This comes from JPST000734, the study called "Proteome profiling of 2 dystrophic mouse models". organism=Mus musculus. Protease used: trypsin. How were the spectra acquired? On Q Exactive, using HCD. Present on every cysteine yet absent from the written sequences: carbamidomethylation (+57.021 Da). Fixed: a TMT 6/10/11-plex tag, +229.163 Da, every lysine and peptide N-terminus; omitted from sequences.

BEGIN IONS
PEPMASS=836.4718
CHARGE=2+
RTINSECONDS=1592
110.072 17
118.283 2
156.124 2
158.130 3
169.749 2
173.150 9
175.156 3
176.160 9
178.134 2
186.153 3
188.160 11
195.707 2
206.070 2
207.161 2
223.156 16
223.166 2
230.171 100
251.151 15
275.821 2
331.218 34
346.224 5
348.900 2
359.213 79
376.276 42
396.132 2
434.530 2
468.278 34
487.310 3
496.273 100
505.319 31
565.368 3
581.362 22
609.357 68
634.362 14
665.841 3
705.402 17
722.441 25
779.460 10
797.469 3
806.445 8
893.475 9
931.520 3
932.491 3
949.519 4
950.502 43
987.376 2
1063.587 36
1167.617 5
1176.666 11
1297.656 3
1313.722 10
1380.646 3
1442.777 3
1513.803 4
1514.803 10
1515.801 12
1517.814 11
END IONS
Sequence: EHLLGSTAEEK
Conf.: 0.99
PTMs: only the fixed ones
Share of listed intensity explained: 85%
Cleavages seen: 10 of 10
Protein: Eukaryotic translation elongation factor 1 epsilon-1 (Eef1e1, Q9D1M4)
Assignments: immonium H = 110.07, internal HL-CO = 223.16, cleaved tag = 230.17, internal HL = 251.15, a1 = 331.22, b1 = 359.21, y1 = 376.28, a2 = 468.28, y2-H2O = 487.31, b2 = 496.27, y2 = 505.32, a3 = 581.36, b3 = 609.36, y3 = 634.36, y4 = 705.40, b4 = 722.44, b5 = 779.46, y5 = 806.45, y6 = 893.48, y7-H2O = 932.49, y7 = 950.50, y8 = 1063.59, b9 = 1167.62, y9 = 1176.67, y10 = 1313.72